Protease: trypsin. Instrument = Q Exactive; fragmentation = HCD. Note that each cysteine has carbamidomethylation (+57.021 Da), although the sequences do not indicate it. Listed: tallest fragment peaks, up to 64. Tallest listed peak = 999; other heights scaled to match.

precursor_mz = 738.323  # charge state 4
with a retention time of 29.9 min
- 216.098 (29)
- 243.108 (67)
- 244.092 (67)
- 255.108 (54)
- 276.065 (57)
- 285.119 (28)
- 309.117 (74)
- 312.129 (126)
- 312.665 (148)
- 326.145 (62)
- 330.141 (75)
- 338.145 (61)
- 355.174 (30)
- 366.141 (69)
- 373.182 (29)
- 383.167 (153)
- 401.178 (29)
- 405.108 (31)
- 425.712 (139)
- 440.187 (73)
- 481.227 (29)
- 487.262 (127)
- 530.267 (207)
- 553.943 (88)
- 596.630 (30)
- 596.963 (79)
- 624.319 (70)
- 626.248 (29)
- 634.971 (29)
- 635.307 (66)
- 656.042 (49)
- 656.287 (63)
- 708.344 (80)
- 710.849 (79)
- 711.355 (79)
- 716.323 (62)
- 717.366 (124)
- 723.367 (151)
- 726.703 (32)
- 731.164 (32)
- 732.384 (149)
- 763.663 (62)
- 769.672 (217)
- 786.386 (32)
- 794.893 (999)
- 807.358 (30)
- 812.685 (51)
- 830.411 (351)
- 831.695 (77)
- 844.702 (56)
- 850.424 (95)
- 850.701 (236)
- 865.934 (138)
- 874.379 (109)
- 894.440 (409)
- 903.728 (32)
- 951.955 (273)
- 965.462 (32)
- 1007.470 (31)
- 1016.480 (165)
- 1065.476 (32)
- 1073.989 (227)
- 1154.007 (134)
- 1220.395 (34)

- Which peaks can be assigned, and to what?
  {"487.26": "y5", "624.32": "y6 +H", "312.67": "y6²⁺", "425.71": "y8²⁺ +PE", "710.85": "y13²⁺", "794.89": "y15²⁺ +PA", "530.27": "y15³⁺", "830.41": "y16²⁺ +A", "553.94": "y16³⁺", "865.93": "y17²⁺ +A", "894.44": "y18²⁺ +G", "596.63": "y18³⁺", "951.96": "y19²⁺ +D", "634.97": "y19³⁺", "1016.48": "y20²⁺ +E", "1073.99": "y21²⁺ +D", "716.32": "y21³⁺", "1154.01": "y22²⁺ +C", "769.67": "y22³⁺", "812.69": "y23³⁺ +E", "831.70": "y24³⁺ +G", "850.70": "y25³⁺ +G", "874.38": "y26³⁺ +A", "243.11": "b4", "330.14": "b5 +S", "401.18": "b6 +A", "481.23": "y9-H2O²⁺", "786.39": "y15-NH3²⁺", "1007.47": "y20-H2O²⁺", "1065.48": "y21-NH3²⁺", "312.13": "b5-H2O", "383.17": "b6-H2O", "440.19": "b7-H2O", "626.25": "b9-H2O", "373.18": "a6", "216.10": "int. AGS", "244.09": "int. GGE", "276.07": "int. CD", "405.11": "int. ECD", "711.36": "y13²⁺ iso1"}

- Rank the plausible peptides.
  GGAGSAGGECDEDGAAPAGRVEEPEHGASPR (confident, 99%)

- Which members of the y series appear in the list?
  y5, y6, y8, y13, y15, y16, y17, y18, y19, y20, y21, y22, y23, y24, y25 and y26.